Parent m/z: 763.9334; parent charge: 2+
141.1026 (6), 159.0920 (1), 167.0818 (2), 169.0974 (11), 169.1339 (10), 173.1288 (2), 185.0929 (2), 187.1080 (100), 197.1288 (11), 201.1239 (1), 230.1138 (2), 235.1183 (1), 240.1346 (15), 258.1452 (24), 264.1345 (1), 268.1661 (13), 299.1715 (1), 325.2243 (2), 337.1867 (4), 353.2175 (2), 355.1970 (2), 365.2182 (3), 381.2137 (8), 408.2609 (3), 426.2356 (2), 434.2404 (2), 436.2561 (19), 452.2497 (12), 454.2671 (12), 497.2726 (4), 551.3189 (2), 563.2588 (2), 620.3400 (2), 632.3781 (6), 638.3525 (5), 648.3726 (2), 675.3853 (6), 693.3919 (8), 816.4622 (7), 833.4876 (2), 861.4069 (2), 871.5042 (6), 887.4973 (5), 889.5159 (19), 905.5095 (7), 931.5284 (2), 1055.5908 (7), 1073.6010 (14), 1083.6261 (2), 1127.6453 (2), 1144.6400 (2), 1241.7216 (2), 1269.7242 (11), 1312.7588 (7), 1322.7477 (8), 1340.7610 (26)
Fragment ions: y2 = 187.1080, y7 = 638.3525, y10 = 905.5095, b2 = 258.1452, b3 = 355.1970, b4 = 454.2671, b5 = 551.3189, b7 = 693.3919, b9 = 889.5159, b11 = 1073.6010, b13 = 1269.7242, b14 = 1340.7610, y2-H2O = 169.0974, y7-H2O = 620.3400, y9-H2O = 816.4622, y10-H2O = 887.4973, b2-H2O = 240.1346, b3-H2O = 337.1867, b4-H2O = 436.2561, b7-H2O = 675.3853, b9-H2O = 871.5042, b11-H2O = 1055.5908, b14-H2O = 1322.7477, a13 = 1241.7216, a14 = 1312.7588, int(PS-H2O) = 167.0818, int(PV-CO) = 169.1339, int(PS) = 185.0929, int(PV) = 197.1288, int(VPA) = 268.1661, int(KPV) = 325.2243, int(PVPA) = 365.2182, int(PVPS) = 381.2137, int(PSPVA) = 452.2497
Top hit: EKPVPAAPVPSPVAPA [confident, 99%]
Intensity explained: 88%
Cleavages seen: 10 of 15
Protein: Jupiter microtubule associated homolog 1 (Jpt1, P97825)
Protein positions: 121-136
Measured neutral mass: 1525.852 Da

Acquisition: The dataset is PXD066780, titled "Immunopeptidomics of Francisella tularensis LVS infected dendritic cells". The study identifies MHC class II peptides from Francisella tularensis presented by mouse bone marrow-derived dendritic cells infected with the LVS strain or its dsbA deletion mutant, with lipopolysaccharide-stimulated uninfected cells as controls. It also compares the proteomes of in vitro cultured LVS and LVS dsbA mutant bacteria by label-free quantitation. Measurement was carried out with no protease digestion. The mass spectrometer used for acquisition was Q Exactive.